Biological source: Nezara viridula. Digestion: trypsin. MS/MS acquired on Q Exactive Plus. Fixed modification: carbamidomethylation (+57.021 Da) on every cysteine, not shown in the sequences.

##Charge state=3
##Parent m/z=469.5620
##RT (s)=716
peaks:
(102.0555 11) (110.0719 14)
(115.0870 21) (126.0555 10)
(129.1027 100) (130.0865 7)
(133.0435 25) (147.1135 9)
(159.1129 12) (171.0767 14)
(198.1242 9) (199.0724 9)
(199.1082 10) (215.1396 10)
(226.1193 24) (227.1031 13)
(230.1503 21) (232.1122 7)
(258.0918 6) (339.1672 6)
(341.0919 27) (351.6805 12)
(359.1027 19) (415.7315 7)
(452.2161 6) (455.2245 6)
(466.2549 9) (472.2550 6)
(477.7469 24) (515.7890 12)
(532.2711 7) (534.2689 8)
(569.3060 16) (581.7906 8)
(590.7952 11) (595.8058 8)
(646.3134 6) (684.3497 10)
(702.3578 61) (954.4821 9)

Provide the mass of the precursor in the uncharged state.
First m/z − 1.00728, then × 3: 1405.664 Da.

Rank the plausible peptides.
ESCVTKPASYHK, probability 0.99

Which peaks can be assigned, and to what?
129.1027 (y1-18); 702.3578 (y6); 133.0435 (immonium C(cam)); 359.1027 (b3-18); 110.0719 (immonium H); 515.7890 (y9(2+)); 351.6805 (y6(2+)); 102.0555 (a1); 684.3497 (y6-18); 199.0724 (b2-18); 466.2549 (y8(2+)); 147.1135 (y1); 595.8058 (y10(2+)); 534.2689 (y4); 415.7315 (y7(2+)); 130.0865 (y1-17)

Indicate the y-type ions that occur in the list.
y1, y4, y6, y7, y8, y9 and y10.